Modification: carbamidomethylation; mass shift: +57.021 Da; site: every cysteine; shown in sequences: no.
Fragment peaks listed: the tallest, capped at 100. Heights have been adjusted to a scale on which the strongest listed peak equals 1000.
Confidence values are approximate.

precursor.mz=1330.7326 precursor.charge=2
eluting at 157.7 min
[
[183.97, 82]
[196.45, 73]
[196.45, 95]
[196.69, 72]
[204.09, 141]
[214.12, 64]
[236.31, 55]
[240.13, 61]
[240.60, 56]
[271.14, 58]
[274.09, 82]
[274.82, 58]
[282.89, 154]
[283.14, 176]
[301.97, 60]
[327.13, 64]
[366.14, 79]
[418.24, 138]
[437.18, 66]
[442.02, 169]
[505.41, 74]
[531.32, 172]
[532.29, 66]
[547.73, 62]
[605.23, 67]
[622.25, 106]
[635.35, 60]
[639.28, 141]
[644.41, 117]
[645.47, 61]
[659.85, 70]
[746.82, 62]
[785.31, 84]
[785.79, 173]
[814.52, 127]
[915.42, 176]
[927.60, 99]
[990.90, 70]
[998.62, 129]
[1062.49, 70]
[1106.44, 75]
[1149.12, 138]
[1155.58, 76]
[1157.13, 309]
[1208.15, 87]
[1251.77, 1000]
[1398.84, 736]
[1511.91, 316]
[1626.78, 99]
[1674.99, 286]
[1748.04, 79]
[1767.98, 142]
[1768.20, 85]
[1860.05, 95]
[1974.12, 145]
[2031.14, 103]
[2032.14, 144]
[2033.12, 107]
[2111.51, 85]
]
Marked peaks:
y4 418.24
y5 +L 531.32
y6 +I 644.41
y8 +AV 814.52
y9 +L 927.60
y10 +A 998.62
y13 +PGV 1251.77
y14 +F 1398.84
y15 +I 1511.91
y16 +Y 1674.99
y18 +NA 1860.05
y19 +N 1974.12
y20 +G 2031.14
y23^2+ +PGQ 1157.13
b9 915.42
int(PGQ) 283.14
y20 isotope 2032.14
Putative IDs:
1) VFTPGQGNNAYIFPGVALAVILSGVR [very strong]
Modified residues: none
Formula: C124H194N32O33
Intensity explained: 54%
Bond coverage: 15 of 25
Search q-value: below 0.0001
Taxon: Sparus aurata

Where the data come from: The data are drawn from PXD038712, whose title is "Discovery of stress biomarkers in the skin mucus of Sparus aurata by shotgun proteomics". The sample was sourced from Sparus aurata. Recorded for this sample: material: skin mucus; treatment: hypoxia. Digestion was done with trypsin. Acquisition instrument: Q Exactive.